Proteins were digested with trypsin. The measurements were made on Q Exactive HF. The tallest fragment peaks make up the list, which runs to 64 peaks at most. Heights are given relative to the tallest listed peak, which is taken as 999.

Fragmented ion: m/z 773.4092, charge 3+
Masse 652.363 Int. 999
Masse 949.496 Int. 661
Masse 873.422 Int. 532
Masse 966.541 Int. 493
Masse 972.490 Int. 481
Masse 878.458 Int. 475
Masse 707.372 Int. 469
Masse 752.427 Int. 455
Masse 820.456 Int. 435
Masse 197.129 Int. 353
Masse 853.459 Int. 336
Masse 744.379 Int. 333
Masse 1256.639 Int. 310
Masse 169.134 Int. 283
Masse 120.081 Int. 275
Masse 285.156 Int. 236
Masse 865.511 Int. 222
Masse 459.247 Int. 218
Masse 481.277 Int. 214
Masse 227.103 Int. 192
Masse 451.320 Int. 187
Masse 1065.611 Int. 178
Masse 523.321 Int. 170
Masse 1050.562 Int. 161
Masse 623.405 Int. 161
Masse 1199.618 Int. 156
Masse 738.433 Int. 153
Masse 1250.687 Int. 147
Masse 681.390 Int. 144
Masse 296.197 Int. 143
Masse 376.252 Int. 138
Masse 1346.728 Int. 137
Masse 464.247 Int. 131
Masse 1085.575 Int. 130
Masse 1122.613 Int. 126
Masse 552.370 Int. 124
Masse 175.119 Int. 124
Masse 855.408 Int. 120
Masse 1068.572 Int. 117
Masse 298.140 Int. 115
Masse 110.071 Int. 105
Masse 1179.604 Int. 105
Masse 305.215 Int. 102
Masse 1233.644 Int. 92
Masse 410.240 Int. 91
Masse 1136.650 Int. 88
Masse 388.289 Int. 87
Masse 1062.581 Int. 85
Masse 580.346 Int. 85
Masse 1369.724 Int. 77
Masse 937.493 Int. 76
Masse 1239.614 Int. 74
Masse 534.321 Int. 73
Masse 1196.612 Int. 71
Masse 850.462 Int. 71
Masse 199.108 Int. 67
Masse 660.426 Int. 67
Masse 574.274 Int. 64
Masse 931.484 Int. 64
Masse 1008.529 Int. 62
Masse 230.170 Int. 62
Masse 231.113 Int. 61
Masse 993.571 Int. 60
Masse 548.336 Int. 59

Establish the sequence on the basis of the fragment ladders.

With m/z 773.4092 and charge 3+, the precursor has a neutral mass of 2317.206 Da.

y ions in order from the C-terminus, measured from water plus a proton (19.018):
y1 175.119: +156.101 = R
y3 459.247: +284.128 = a mass that would fit F + H
y4 574.274: +115.027 = D
y6 744.379: +170.105 = a mass that would fit A + V, or G + L/I
y7 873.422: +129.043 = E
y8 972.490: +99.068 = V
y9 1085.575: +113.085 = L/I
y10 1199.618: +114.043 = N
y11 1256.639: +57.021 = G
y12 1369.724: +113.085 = L/I
Whole peptide (MH+) minus the last y ion: 948.49 = an unread stretch

b-ion ladder, read starting at the N-terminus, from a single proton (1.007):
b1 376.252: +375.245 = A with the terminal +304.21
b2 523.321: +147.069 = F
b3 652.363: +129.042 = E
b5 878.458: +226.095 = a mass that would fit E + P
b6 949.496: +71.038 = A
b7 1062.581: +113.085 = L/I
b9 1233.644: +171.063 = a mass that would fit G + N
b10 1346.728: +113.084 = L/I

That gives [+304.2071]-AFE[226.095]ALGNLVE[170.105]D[284.128]R; these steps do not settle the rest. L is written for L/I.

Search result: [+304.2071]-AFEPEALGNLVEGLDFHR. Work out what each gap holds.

Gap 226.095 -> PE (226.095)
Gap 170.105 -> GL (170.106)
Gap 284.128 -> FH (284.127)
Whole peptide: calculated 2317.203 Da, measured 2317.206.

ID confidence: secure
Explained peaks: 110.071 -> immonium H, 120.081 -> immonium F, 175.119 -> y1, 199.108 -> internal EP-CO, 227.103 -> internal EP, 285.156 -> internal LGN, 298.140 -> internal PEA, 305.215 -> tag ion, 376.252 -> b1, 459.247 -> y3, 523.321 -> b2, 574.274 -> y4, 652.363 -> b3, 744.379 -> y6, 850.462 -> a5, 855.408 -> y7-H2O, 873.422 -> y7, 878.458 -> b5, 931.484 -> b6-H2O, 949.496 -> b6, 972.490 -> y8, 1062.581 -> b7, 1085.575 -> y9, 1199.618 -> y10, 1233.644 -> b9, 1239.614 -> y11-NH3, 1256.639 -> y11, 1346.728 -> b10, 1369.724 -> y12